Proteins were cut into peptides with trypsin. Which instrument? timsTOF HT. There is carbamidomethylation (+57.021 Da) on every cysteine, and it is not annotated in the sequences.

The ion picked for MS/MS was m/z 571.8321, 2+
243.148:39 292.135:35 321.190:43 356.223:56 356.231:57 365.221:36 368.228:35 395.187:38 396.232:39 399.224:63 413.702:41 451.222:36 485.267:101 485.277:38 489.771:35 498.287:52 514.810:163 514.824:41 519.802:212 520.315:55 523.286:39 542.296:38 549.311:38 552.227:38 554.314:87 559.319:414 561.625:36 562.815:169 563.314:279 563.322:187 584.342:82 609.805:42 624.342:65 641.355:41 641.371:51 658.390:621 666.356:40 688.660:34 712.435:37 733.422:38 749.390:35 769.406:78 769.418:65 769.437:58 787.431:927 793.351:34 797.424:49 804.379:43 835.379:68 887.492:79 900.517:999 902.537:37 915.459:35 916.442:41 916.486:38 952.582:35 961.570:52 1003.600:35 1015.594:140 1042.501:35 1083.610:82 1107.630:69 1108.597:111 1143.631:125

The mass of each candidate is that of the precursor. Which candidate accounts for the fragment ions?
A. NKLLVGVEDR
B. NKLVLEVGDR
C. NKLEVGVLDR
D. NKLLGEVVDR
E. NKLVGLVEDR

Answer: C
Series b and y, matched ions: 5 for A, 5 for B, 11 for C, 5 for D and 5 for E.

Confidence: 0.99
Identified fragments:
b2 243.15
b6²⁺ 321.19
b3 356.23
internal-LEVG 399.22
b4 485.27
y9²⁺ 514.81
y5-NH3 542.30
y5 559.32
precursor-H2O²⁺ 562.82
precursor-NH3²⁺ 563.31
precursor-H2O²⁺ M+1 563.32
b5 584.34
b6-NH3 624.34
b6 641.36
y6 658.39
y7-H2O 769.42
y7 787.43
y8 900.52